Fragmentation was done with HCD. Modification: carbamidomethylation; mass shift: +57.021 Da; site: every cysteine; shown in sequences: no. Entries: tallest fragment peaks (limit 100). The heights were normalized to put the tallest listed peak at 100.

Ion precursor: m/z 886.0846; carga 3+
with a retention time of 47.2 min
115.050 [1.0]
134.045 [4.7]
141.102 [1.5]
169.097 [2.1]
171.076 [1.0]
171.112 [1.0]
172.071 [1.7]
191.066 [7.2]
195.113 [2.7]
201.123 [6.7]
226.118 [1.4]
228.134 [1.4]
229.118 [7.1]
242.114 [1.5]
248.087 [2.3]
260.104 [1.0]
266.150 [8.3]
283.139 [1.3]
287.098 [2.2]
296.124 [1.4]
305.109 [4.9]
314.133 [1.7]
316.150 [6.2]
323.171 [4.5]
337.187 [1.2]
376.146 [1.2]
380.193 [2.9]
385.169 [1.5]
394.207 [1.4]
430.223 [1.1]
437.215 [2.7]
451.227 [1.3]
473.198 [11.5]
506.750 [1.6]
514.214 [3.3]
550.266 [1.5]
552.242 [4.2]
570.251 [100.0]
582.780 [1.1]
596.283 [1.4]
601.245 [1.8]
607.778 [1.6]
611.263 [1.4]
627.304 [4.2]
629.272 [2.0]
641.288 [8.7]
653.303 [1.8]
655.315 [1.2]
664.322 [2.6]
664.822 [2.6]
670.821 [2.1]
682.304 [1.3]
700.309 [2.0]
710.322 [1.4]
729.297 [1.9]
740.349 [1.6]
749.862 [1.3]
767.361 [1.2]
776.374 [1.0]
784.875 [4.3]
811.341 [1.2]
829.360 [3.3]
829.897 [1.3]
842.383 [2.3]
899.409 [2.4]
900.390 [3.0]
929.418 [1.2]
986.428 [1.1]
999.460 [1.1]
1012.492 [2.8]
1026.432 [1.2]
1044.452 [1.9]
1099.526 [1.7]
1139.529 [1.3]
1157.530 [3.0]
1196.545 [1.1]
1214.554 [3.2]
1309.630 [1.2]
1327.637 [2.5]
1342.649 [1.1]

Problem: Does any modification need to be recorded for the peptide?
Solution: No, none to report.

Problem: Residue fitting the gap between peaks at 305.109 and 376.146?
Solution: Delta = 71.037; match: alanine (A) (residue mass 71.037).

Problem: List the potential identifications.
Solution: DLSPSEAESQLGLSTAAVGAMAPPAGGGD
Match probability: 99%

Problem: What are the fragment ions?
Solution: 134.045 [y1], 191.066 [y2], 248.087 [y3], 305.109 [y4], 376.146 [y5], 473.198 [y6], 570.251 [y7], 641.288 [y8], 900.390 [y11], 999.460 [y12], 229.118 [b2], 316.150 [b3], 629.272 [b6], 700.309 [b7], 829.360 [b8], 1044.452 [b10], 1157.530 [b11], 1214.554 [b12], 1327.637 [b13], 287.098 [y4-H2O], 552.242 [y7-H2O], 611.263 [b6-H2O], 682.304 [b7-H2O], 811.341 [b8-H2O], 1026.432 [b10-H2O], 1139.529 [b11-H2O], 1196.545 [b12-H2O], 1309.630 [b13-H2O], 201.123 [a2], 115.050 [int GG], 141.102 [int AP-CO], 169.097 [int AP], 171.112 [int LG], 172.071 [int GGG], 195.113 [int PP], 226.118 [int PAG], 228.134 [int AVG], 260.104 [int GAM], 266.150 [int APP], 283.139 [int PAGG], 296.124 [int PSE-H2O], 314.133 [int PSE], 323.171 [int PPAG], 337.187 [int APPA], 380.193 [int PPAGG], 385.169 [int PSEA], 437.215 [int PPAGGG], 514.214 [int PSEAE], 601.245 [int PSEAES]

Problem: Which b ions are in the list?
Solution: b2, b3, b6, b7, b8, b10, b11, b12 and b13.

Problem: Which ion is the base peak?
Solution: m/z 570.251 corresponds to y7, i.e. the last 7 residues (PPAGGGD), charge 1+.